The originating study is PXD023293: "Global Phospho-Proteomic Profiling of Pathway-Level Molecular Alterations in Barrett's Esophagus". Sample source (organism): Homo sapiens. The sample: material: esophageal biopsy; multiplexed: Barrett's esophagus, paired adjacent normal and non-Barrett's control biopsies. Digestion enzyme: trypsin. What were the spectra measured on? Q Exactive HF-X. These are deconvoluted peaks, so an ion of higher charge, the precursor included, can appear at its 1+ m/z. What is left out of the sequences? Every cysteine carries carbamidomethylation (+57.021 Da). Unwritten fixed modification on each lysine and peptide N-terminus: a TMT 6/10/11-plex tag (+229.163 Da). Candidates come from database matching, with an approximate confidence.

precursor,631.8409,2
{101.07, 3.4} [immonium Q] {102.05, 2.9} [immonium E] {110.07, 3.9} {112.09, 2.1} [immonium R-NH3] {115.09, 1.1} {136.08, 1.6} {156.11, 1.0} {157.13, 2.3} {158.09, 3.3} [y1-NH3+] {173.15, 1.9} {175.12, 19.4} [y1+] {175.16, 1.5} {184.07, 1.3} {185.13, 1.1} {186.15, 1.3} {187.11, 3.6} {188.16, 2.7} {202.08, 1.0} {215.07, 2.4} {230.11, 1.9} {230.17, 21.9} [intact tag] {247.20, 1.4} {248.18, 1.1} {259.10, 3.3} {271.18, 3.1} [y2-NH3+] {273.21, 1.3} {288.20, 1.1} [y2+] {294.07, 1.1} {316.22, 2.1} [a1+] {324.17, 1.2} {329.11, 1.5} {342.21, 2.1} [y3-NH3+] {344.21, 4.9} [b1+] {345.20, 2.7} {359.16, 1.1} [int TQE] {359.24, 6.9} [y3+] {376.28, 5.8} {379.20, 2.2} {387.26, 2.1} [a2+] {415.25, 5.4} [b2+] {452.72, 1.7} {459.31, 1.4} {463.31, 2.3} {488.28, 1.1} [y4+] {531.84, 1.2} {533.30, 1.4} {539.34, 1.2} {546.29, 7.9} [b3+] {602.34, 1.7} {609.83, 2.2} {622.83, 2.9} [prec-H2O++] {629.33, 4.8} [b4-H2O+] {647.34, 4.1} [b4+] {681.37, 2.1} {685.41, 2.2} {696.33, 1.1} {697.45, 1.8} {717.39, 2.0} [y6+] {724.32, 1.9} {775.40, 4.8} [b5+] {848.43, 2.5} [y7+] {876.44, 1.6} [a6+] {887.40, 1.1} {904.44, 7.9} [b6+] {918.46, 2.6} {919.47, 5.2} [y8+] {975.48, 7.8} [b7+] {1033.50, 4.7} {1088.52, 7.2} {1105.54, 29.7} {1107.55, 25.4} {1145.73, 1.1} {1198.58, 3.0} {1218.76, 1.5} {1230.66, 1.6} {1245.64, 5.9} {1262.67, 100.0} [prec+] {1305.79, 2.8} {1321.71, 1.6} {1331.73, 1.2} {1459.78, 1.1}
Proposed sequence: NAMTQEAIR
How sure: very strong
Molecular formula: C49[13C]4H92N15[15N]O17S
Monoisotopic mass: 1261.6652 Da
Error: +1.7 ppm
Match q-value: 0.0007
Precursor neutral mass: 1261.667 Da